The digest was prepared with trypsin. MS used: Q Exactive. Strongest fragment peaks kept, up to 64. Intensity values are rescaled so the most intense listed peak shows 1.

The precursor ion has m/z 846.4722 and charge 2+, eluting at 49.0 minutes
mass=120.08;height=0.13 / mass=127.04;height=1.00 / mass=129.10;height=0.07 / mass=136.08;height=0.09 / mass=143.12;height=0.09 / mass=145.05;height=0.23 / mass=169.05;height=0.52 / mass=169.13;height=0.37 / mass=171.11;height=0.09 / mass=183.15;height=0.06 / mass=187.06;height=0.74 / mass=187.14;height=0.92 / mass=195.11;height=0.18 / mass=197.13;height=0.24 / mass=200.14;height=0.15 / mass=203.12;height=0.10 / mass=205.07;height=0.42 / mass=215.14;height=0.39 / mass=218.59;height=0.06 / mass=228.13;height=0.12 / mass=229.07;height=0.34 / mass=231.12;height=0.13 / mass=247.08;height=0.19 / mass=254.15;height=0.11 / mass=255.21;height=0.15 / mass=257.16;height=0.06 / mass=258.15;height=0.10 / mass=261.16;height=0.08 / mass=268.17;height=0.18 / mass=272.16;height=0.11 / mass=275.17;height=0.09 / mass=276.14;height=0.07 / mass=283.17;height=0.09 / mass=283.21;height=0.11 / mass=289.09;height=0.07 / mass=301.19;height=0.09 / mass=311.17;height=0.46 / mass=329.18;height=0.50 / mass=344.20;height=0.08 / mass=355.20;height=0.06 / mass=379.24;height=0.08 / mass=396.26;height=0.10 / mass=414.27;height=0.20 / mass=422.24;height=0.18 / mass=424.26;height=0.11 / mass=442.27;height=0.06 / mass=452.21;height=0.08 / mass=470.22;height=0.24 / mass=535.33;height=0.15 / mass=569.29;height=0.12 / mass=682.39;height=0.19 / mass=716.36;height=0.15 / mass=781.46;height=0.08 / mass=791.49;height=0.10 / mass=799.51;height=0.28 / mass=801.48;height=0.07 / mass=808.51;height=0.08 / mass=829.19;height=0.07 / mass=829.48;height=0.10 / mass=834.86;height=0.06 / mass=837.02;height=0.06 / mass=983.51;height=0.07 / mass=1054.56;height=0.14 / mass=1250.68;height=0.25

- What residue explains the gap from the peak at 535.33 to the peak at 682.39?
  The two peaks differ by 147.06; this matches phenylalanine (F), residue mass 147.07.

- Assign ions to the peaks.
  275.17 is y2 +QK | 422.24 is y3 +F | 535.33 is y4 +L | 682.39 is y5 +F | 781.46 is y6 +V | 983.51 is y8 +SD | 1054.56 is y9 +A | 1250.68 is y11 +PV | 215.14 is b2 +TI | 272.16 is b3 +G | 329.18 is b4 +G | 442.27 is b5 +I | 129.10 is y1-H2O | 257.16 is y2-H2O | 258.15 is y2-NH3 | 197.13 is b2-H2O | 254.15 is b3-H2O | 311.17 is b4-H2O | 424.26 is b5-H2O | 187.14 is a2 | 301.19 is a4 | 414.27 is a5 | 228.13 is int(IGG) | 268.17 is int(GIP) | 355.20 is int(PVAS) | 470.22 is int(PVASD) | 569.29 is int(PVASDV) | 120.08 is imm. F

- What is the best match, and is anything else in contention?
  TIGGIPVASDVFLFQK
Certainty: 0.99
Alternatives: none

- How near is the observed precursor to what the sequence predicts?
  The m/z should be 846.4720 in theory, so the error is +0.3 ppm.

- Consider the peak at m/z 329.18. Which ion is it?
  At m/z 329.18 the ion is b4, which denotes the first 4 residues (TIGG), charge 1+.